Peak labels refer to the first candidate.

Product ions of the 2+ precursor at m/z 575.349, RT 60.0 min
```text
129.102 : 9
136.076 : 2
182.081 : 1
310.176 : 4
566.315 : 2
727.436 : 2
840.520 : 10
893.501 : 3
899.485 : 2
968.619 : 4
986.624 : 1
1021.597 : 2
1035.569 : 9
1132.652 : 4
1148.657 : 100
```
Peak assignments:
y1 +Y: 182.08
y2 +K: 310.18
y7: 893.50
y8 +K: 1021.60
b6: 727.44
b7 +I: 840.52
b8 +K: 968.62
imm Y: 136.08
Peptide candidates:
1) KKIEDLIKY (0.98)
Theoretical neutral mass: 1148.6805 Da
Matched intensity: 18%
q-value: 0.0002
Protein: Dynactin subunit 3 (DCTN3, O75935)
Position in protein: 59-67
Taxon: Homo sapiens
Residues whose order the peaks leave open: I3-L6

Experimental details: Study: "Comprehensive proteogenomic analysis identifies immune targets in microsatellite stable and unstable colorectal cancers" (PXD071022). Sample organism: Homo sapiens. Sample details: material: primary tumor tissue (colon); clinical group: colorectal adenocarcinoma; extract: HLA class I peptides (W6/32 immunoprecipitation). Measurement was carried out with no protease digestion. The experiment used Orbitrap Ascend as its mass spectrometer.